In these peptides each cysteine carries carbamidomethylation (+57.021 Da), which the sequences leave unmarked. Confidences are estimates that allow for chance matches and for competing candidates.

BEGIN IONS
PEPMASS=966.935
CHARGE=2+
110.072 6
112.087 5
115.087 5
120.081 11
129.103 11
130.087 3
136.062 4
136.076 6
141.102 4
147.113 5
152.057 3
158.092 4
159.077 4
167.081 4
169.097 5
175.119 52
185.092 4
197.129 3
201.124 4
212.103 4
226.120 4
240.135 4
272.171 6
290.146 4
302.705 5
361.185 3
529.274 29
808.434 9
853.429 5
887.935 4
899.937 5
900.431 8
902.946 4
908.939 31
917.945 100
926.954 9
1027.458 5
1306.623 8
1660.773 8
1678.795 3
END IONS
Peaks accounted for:
ion	m/z
y1	175.119
y2	290.146
y3	361.185
y5	529.274
b10	1027.458
y1-NH3	158.092
y8-H3PO4	808.434
y17-H3PO4^2	853.429
b13-H3PO4	1306.623
b17-H3PO4	1660.773
parent-H3PO4^2	917.945
int PA-CO	141.102
int SA	159.077
int PA	169.097
int PAA	240.135
imm. H	110.072
imm. R-NH3	112.087
Hits: {"ESSAQGHSSRPIS[Phospho]PAADR": "90%"}
Modified residues: phosphorylation on S13 | Calculated monoisotopic mass: 1931.8487 Da | Share of listed intensity explained: 64% | Bond coverage: 5 of 17 | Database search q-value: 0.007 | Protein: Cell division control protein 10 (NCU03515, Q1K4P2) | Precursor neutral mass: 1931.855 Da

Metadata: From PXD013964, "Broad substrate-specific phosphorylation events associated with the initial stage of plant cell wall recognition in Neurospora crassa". organism=Neurospora crassa. Sample conditions: strain: FGSC 2489; genotype: wild type; medium: Vogel's salts, pre-grown on 2% sucrose; treatment: glucomannodextrins; dose: 2 mM; time: 2 minute; extract: IMAC phosphopeptide enrichment. The digesting enzyme was trypsin. The instrument used was Q Exactive.